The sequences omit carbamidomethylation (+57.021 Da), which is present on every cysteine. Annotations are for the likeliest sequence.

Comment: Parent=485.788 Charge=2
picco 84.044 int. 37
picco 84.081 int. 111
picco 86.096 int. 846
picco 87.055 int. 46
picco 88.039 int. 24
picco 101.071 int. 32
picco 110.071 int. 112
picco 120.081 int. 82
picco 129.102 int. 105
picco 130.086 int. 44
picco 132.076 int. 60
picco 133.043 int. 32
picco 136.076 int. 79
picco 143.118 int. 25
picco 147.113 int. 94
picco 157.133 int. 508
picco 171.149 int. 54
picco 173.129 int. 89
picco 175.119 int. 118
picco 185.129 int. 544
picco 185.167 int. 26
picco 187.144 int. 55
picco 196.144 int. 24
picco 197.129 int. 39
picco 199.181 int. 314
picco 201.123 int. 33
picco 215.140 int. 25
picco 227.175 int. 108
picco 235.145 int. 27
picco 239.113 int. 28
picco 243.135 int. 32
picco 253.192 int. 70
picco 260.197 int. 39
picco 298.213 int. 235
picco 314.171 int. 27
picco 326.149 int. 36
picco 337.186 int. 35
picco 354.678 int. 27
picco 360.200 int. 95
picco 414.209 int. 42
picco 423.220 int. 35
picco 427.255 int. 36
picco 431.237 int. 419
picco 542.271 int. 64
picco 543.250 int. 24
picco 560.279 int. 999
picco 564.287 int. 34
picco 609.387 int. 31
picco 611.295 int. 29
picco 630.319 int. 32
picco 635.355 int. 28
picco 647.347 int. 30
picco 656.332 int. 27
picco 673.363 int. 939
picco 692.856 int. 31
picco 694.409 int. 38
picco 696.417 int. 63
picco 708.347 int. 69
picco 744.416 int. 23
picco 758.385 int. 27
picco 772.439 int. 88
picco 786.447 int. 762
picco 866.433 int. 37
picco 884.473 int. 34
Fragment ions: {"175.119": "y1+ +R", "360.200": "y3+ +GQ", "431.237": "y4+ +A", "560.279": "y5+ +E", "673.363": "y6+ +I", "337.186": "y6++", "786.447": "y7+ +L", "185.129": "b2+ +AL", "298.213": "b3+ +L", "414.209": "y4-NH3+", "542.271": "y5-H2O+", "543.250": "y5-NH3+", "656.332": "y6-NH3+", "157.133": "a2+", "199.181": "internal LL-CO", "215.140": "internal IE-CO", "227.175": "internal LL", "243.135": "internal IE", "314.171": "internal IEA", "427.255": "internal LIEA", "84.044": "imm. E-H2O", "86.096": "imm. L/I", "101.071": "imm. Q"}
Potential peptides:
1. ALLIEAGQR | confident, 99%
Mods: none
Elemental formula: C42H75N13O13
Cleavages seen: 6 of 8
Stretches of unproven order: A1-L2, G7-Q8

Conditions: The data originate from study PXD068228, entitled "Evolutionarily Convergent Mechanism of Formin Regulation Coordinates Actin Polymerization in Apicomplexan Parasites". Derived from Toxoplasma gondii ME49. Recorded for this sample: strain: ME49; extract: in-gel tryptic digest. The proteins were cleaved with trypsin. The mass spectrometer was Orbitrap Eclipse.